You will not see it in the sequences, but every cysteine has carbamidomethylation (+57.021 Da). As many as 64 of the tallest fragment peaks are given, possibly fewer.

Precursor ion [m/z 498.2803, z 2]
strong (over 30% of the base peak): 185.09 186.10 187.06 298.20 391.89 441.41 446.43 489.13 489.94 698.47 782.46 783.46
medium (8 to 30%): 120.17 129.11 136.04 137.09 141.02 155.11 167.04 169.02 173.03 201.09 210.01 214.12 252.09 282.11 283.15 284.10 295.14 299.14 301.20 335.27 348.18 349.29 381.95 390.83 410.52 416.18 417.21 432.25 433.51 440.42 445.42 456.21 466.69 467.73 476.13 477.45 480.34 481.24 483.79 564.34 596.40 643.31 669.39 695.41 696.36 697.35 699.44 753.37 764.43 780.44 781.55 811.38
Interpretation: R[Label:13C(6)15N(4)]DVVYPAR[Label:13C(6)15N(4)], probability 25%
Fragment annotation: 185.09 [y1] | 282.11 [b2] | 480.34 [b4] | 643.31 [b5] | 811.38 [b7] | 167.04 [y1-18] | 335.27 [y3-18] | 489.13 [precursor-18(2+)] | 136.04 [immonium Y]

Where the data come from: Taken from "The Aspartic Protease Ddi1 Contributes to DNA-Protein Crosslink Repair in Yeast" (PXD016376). Taxon: Saccharomyces cerevisiae. Sample details: material: chromatin fraction. Protease for the digest: trypsin. Instrument and fragmentation method: Orbitrap Fusion, HCD. MS2 resolution: low (0.5 m/z tolerance).